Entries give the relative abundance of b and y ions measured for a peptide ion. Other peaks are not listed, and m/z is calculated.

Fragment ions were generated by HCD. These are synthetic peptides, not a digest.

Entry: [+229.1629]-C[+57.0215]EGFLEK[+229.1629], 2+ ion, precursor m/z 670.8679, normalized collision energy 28
376.276 100 y1
390.201 66 b1
505.318 55 y2
519.243 71 b2
576.265 40 b3
618.402 46 y3
723.333 77 b4
765.471 20 y4
822.492 80 y5
836.417 55 b5
951.535 52 y6
965.460 68 b6

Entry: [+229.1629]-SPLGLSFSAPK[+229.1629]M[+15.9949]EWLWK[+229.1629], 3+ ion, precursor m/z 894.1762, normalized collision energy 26
317.202 100 b1
376.276 48 y1
527.339 15 b3
562.355 30 y2
584.361 15 b4
675.439 13 y3
697.445 28 b5
772.466 30 b11 2+
784.477 17 b6
796.457 80 y8 2+
831.976 19 y9 2+
845.984 4 b12 2+
861.518 20 y4
875.492 26 y10 2+
910.505 9 b13 2+
931.545 15 b7
949.026 11 y11 2+
990.561 9 y5
992.542 28 y12 2+
1003.545 15 b14 2+
1018.577 24 b8
1049.084 9 y13 2+
1060.087 15 b15 2+
1077.595 24 y14 2+
1089.614 35 b9
1134.137 4 y15 2+
1137.596 11 y6
1153.126 13 b16 2+
1182.663 85 y16 2+
1591.907 15 y8
1662.944 4 y9

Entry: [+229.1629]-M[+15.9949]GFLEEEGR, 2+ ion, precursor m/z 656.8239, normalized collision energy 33
175.119 34 y1
232.140 100 y2
361.183 42 y3
377.206 10 b1
434.227 3 b2
490.226 32 y4
581.295 9 b3
619.268 7 y5
694.380 9 b4
732.352 6 y6
823.422 12 b5
879.421 4 y7
936.442 28 y8
952.465 9 b6
1081.507 9 b7
1138.529 2 b8

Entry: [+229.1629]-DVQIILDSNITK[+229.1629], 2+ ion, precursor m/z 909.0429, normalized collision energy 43
345.197 72 b1
376.276 27 y1
444.266 38 b2
477.323 29 y2
572.324 100 b3
590.407 8 y3
685.408 45 b4
687.414 1 y10 2+
704.450 4 y4
791.482 16 y5
798.492 20 b5
906.509 7 y6
911.576 6 b6
1019.593 7 y7
1026.603 8 b7
1113.635 2 b8
1132.677 5 y8
1227.678 3 b9
1245.762 1 y9

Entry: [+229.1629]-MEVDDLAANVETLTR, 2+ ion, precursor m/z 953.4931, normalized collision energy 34
175.119 38 y1
276.167 9 y2
361.211 40 b1
389.251 6 y3
490.253 50 b2
589.322 18 b3
619.341 6 y5
704.349 45 b4
718.409 6 y6
819.376 100 b5
832.452 10 y7
903.489 15 y8
932.460 38 b6
974.527 18 y9
1003.497 32 b7
1074.534 24 b8
1087.611 73 y10
1188.577 24 b9
1202.638 44 y11
1287.645 8 b10
1317.664 24 y12
1416.733 28 y13
1517.735 3 b12
1545.776 18 y14

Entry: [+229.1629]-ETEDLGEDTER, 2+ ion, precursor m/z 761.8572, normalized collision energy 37
175.119 77 y1
304.162 8 y2
359.213 37 b1
405.209 100 y3
460.260 12 b2
520.236 22 y4
589.303 18 b3
649.279 2 y5
704.330 94 b4
706.300 10 y6
817.414 21 b5
819.384 65 y7
874.436 17 b6
934.411 10 y8
1003.478 14 b7
1063.454 5 y9
1118.505 30 b8
1164.501 16 y10
1219.553 3 b9
1348.595 9 b10

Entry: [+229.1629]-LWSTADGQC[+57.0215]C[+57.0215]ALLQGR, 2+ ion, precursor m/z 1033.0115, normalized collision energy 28
175.119 23 y1
232.140 16 y2
343.254 81 b1
360.199 17 y3
473.283 15 y4
529.334 39 b2
586.367 7 y5
616.366 21 b3
657.404 4 y6
717.413 16 b4
788.450 16 b5
817.435 5 y7
861.888 4 y15 2+
903.477 100 b6
960.499 5 b7
977.466 6 y8
1088.557 9 b8
1162.546 64 y10
1277.573 8 y11
1348.610 6 y12
1449.657 6 y13
1536.689 7 y14
1722.769 5 y15

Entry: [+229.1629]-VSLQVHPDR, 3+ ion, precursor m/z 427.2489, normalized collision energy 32
175.119 59 y1
194.103 2 y3 2+
262.632 19 y4 2+
290.146 4 y2
312.167 3 y5 2+
329.239 6 b1
387.199 100 y3
416.271 30 b2
447.274 4 b6 2+
524.258 35 y4
529.355 39 b3
553.314 3 b8 2+
623.326 17 y5
657.413 68 b4
751.385 4 y6
756.482 34 b5
951.501 3 y8

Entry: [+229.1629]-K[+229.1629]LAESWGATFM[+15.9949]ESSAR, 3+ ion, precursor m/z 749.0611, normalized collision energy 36
175.119 51 y1
246.156 7 y2
294.218 24 b1 2+
333.188 11 y3
350.760 32 b2 2+
386.278 46 b3 2+
420.220 39 y4
422.187 5 y7 2+
450.800 100 b4 2+
494.316 89 b5 2+
549.263 21 y5
587.355 42 b6 2+
587.428 9 b1
615.866 90 b7 2+
651.385 83 b8 2+
696.298 9 y6
700.512 7 b2
701.908 75 b9 2+
771.549 9 b3
775.443 21 b10 2+
843.367 8 y7
848.960 5 b11 2+
900.592 23 b4
913.482 5 b12 2+
944.414 11 y8
987.624 26 b5
1036.032 14 b15 2+
1072.473 15 y10
1173.703 5 b6
1230.725 11 b7
1301.762 8 b8
1345.584 6 y12

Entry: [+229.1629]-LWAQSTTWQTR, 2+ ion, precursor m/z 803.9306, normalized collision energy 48
175.119 48 y1
276.167 14 y2
343.254 100 b1
404.225 8 y3
529.334 45 b2
590.305 11 y4
600.371 38 b3
691.352 5 y5
728.429 23 b4
792.400 3 y6
815.461 11 b5
879.432 6 y7
916.509 5 b6
1007.490 5 y8
1017.557 3 b7
1078.528 5 y9
1264.607 5 y10